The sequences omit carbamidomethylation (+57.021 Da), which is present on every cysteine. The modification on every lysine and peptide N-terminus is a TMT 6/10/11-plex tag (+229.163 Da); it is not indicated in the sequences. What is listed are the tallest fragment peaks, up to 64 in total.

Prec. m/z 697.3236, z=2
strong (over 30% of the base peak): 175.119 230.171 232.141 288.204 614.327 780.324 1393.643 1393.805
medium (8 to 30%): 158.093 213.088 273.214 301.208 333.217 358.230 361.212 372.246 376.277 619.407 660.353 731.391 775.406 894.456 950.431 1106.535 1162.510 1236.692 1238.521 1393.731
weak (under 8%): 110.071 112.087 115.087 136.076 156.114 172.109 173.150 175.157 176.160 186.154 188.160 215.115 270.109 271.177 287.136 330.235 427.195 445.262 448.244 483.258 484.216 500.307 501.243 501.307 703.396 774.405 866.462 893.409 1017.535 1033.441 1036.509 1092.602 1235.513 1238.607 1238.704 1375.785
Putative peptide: MSGCDLGPDGR [0.99]
Molecular formula: C52[13C]4H93N16[15N]O20S2
Theoretical neutral mass: 1392.6329 Da
Matched intensity: 48%
Bonds covered: 7 of 10
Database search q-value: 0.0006
Protein match: HLA class I histocompatibility antigen, C alpha chain (HLA-C, P10321)
Neutral mass: 1392.633 Da
Stretches of unproven order: G3-D5, P8-D9
Fragment ions: 230.17: whole tag | 232.14: y2 | 1393.64: precursor | 780.32: b5 | 614.33: y6 | 175.12: y1 | 361.21: b1 | 158.09: y1-NH3 | 1162.51: b9 | 950.43: b7 | 333.22: a1 | 1033.44: y10 | 270.11: int(GPD) | 501.24: y5 | 427.20: y4-NH3 | 484.22: y5-NH3 | 215.12: y2-NH3 | 893.41: b6 | 112.09: immonium R-NH3 | 448.24: b2

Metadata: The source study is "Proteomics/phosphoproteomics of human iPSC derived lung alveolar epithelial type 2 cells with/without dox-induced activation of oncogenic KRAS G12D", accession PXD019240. Sampled organism(s): Homo sapiens. Digestion: trypsin. Data were collected on Q Exactive HF-X. Fragment m/z values are singly charged equivalents where a charge could be assigned, and as recorded otherwise.